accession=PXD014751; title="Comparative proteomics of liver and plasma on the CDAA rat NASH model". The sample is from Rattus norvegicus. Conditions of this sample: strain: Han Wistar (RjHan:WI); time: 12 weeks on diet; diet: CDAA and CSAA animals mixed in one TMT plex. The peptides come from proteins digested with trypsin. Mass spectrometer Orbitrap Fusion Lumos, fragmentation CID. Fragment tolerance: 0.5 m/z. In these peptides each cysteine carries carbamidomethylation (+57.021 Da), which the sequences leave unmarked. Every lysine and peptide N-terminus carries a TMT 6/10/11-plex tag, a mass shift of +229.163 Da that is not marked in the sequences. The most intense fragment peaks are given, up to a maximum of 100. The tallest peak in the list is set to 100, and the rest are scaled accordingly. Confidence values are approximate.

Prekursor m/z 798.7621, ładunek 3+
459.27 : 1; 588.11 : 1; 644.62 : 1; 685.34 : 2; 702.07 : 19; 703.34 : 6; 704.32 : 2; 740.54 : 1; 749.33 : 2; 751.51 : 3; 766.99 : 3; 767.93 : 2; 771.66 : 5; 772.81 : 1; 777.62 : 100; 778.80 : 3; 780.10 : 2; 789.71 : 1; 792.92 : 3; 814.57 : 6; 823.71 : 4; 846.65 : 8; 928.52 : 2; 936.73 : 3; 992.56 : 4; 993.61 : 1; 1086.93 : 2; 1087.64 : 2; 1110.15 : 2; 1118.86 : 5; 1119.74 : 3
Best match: GTAEDGGKLDVGSPEM[Oxidation]K
Assignment confidence: confident
Modified residues: oxidation on M16
Formula: C93[13C]12H175N22[15N]3O35S
Precursor mass error: -3.0 ppm
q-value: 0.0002
Organism: Rattus norvegicus
Observed mass: 2393.264 Da
Peak identities: 702.07 is b10^2, 846.65 is y12^2, 703.34 is b5, 814.57 is b13-H2O^2, 992.56 is y7, 823.71 is b13^2, 936.73 is b15^2, 751.51 is b11^2, 792.92 is parent-H2O^3, 780.10 is b12^2, 704.32 is b5 M+1, 993.61 is y7 M+1